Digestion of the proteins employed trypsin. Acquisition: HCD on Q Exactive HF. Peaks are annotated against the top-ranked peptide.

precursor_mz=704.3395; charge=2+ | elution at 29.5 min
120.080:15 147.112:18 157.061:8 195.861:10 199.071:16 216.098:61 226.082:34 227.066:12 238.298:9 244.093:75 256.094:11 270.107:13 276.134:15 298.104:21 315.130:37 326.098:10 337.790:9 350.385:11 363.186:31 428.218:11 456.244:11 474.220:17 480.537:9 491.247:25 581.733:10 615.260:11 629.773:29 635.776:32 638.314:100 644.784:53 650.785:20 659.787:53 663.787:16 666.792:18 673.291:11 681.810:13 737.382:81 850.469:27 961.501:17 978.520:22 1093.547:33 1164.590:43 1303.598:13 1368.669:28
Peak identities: 120.080 F immonium | 147.112 y1+ | 216.098 a2+ | 226.082 b2-H2O+ | 227.066 b2-NH3+ | 244.093 b2+ | 276.134 FQ internal | 298.104 b3-NH3+ | 315.130 b3+ | 363.186 y3+ | 456.244 DQLV internal | 474.220 y4-NH3+ | 491.247 y4+ | 638.314 y5+ | 737.382 y6+ | 850.469 y7+ | 961.501 y8-NH3+ | 978.520 y8+ | 1093.547 y9+ | 1164.590 y10+
Top candidate: NEADQLVFQTDK (confidence 99%)
Modifications: none
Elemental formula: C60H94N16O23
Error: -2.4 ppm
Matched intensity: 62%
Bond coverage: 9 of 11
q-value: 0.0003
Residues the ladder does not order: N1-E2, T10-D11